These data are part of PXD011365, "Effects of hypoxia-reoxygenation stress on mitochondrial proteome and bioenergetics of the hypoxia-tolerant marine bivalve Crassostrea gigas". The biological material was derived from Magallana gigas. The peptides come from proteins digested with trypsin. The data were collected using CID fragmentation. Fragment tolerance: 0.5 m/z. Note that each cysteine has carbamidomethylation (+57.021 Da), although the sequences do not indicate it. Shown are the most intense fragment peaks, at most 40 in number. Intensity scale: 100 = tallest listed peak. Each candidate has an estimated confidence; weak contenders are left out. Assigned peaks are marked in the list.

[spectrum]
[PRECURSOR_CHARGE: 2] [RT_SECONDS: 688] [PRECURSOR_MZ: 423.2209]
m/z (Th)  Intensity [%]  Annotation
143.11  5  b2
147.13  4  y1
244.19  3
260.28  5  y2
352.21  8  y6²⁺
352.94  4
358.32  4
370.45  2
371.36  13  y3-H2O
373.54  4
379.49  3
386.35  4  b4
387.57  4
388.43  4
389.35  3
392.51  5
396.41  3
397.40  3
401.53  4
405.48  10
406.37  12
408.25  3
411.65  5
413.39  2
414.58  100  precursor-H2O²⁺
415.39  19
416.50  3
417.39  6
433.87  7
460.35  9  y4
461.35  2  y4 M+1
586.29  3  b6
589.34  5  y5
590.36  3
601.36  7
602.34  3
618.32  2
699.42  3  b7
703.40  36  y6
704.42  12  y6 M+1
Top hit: AANEAELK, probability 99%
Modified residues: none
Formula: C35H60N10O14
Calculated mass: 844.4290 Da
Explained intensity: 62%
Backbone bonds with an ion: 5 of 7
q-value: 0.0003